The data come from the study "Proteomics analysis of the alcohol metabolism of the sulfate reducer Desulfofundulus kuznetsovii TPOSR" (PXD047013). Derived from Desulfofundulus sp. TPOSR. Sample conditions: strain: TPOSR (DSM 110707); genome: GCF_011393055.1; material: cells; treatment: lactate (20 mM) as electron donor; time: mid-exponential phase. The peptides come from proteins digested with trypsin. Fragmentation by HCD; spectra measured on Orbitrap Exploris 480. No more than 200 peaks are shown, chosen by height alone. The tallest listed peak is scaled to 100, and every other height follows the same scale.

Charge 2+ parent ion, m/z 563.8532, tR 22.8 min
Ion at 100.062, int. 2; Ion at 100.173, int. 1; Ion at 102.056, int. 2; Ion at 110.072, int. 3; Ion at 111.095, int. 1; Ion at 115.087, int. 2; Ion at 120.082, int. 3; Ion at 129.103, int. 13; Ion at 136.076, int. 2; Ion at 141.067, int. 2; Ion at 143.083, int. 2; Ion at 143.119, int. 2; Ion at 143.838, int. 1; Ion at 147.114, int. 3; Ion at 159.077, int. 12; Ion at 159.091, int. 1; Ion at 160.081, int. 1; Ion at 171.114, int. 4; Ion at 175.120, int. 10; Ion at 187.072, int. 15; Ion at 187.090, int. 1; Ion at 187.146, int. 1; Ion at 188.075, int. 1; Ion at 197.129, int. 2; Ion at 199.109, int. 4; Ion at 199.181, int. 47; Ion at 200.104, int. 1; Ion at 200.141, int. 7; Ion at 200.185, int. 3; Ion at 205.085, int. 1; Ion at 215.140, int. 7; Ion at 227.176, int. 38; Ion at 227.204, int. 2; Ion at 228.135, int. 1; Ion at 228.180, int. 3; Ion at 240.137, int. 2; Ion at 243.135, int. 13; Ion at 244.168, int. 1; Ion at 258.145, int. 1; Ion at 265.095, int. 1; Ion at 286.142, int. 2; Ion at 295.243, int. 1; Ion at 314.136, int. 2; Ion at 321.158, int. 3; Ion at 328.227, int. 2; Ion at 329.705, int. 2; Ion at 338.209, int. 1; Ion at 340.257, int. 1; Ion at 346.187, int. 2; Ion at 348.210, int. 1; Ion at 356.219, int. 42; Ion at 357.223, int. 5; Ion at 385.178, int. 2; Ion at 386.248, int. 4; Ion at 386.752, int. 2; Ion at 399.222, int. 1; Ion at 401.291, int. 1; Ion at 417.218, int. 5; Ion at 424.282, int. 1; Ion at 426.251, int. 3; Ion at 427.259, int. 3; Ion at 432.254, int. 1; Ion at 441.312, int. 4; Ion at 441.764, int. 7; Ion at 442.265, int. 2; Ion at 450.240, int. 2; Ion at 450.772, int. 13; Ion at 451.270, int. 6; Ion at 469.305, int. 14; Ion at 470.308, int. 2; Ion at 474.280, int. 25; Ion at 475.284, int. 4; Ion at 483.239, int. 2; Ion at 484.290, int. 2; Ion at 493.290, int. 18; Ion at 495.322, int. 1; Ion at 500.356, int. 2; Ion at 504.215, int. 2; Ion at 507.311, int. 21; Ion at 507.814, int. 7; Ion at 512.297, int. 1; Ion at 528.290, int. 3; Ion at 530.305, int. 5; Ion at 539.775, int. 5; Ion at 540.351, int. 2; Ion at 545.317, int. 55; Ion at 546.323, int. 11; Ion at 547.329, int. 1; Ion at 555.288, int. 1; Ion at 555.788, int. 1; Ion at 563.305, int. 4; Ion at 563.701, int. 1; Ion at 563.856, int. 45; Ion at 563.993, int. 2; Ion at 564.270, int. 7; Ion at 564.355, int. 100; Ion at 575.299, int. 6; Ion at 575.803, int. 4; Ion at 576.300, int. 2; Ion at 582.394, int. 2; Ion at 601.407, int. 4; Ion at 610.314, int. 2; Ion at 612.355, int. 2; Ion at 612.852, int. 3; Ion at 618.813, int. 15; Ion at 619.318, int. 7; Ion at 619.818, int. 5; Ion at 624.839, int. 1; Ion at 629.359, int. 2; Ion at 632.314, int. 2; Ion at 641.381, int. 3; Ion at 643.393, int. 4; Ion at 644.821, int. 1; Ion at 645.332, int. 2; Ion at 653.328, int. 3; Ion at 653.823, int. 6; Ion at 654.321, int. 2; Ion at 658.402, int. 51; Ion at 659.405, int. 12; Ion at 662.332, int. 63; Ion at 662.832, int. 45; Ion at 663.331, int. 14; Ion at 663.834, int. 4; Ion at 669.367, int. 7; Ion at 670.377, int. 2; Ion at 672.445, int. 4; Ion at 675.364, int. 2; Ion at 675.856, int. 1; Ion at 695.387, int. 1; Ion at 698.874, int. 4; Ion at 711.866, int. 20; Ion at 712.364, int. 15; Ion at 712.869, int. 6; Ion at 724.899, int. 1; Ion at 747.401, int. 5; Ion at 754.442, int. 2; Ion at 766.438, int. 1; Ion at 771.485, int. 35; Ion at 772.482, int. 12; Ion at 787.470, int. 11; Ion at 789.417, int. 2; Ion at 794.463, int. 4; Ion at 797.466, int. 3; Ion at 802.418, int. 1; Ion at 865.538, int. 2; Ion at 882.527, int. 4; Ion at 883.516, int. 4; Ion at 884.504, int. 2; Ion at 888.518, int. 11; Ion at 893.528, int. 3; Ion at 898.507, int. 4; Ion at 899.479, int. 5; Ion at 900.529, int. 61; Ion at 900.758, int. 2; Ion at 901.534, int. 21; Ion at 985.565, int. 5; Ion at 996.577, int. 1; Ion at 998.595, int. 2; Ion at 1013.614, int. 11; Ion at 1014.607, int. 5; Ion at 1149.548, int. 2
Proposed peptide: ILELLAGNRK, probability 0.99
Elemental formula: C50H91N15O14 | Monoisotopic mass: 1125.6870 Da | Mass error: +4.3 ppm | Backbone bonds with an ion: 7 of 9 | Measured neutral mass: 1125.692 Da | Residues whose order the peaks leave open: G7-R9
Identified fragments: 102.06: E immonium | 129.10: y1-H2O | 147.11: y1 | 199.18: a2 | 200.19: a2+i | 215.14: internal LE-CO | 227.18: b2 | 228.18: b2+i | 243.14: internal LE | 328.23: a3 | 329.71: y6^2 | 338.21: b3-H2O | 356.22: b3 | 357.22: b3+i | 386.25: y7^2 | 386.75: y7^2+i | 427.26: internal ELLA | 441.31: a4 | 441.76: y8-H2O^2 | 442.27: y8-H2O^2+i | 450.77: y8^2 | 451.27: y8^2+i | 469.31: b4 | 470.31: b4+i | 474.28: y4 | 475.28: y4+i | 507.31: y9^2 | 507.81: y9^2+i | 528.29: y5-NH3 | 545.32: y5 | 546.32: y5+i | 547.33: y5+2i | 563.86: precursor^2 | 582.39: b5 | 641.38: y6-NH3 | 658.40: y6 | 659.41: y6+i | 771.49: y7 | 772.48: y7+i | 882.53: y8-H2O | 900.53: y8 | 901.53: y8+i | 1013.61: y9